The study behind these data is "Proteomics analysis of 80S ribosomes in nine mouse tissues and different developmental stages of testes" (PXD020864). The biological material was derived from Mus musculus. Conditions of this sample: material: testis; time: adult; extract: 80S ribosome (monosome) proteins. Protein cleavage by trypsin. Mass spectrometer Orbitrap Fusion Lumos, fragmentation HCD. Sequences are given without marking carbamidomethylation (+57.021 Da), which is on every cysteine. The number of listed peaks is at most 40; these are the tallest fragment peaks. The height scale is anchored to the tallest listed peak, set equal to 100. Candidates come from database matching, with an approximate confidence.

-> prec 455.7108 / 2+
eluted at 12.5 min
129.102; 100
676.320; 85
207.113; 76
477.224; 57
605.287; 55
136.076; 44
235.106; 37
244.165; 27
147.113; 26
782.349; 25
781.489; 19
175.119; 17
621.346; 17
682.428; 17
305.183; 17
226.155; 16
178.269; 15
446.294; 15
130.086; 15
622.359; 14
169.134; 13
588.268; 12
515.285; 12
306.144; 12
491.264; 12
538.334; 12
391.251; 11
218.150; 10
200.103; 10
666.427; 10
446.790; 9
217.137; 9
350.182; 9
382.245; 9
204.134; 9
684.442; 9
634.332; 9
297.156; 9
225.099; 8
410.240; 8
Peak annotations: 175.119 [y1 +R]; 477.224 [y4 +GMN]; 605.287 [y5 +Q]; 676.320 [y6 +A]; 235.106 [b2 +AY]; 306.144 [b3 +A]; 207.113 [a2]; 200.103 [internal AQ]; 136.076 [immonium Y]
Peptide: AYAQGMNR, 95%
Modifications: none
Monoisotopic mass: 909.4127 Da
Explained intensity: 44%
Cleavages seen: 4 of 7
Protein match: Citrate synthase (Csl, Q80X68)
Organism: Mus musculus
Observed mass: 909.407 Da
Residues the ladder does not order: A1-Y2, G5-N7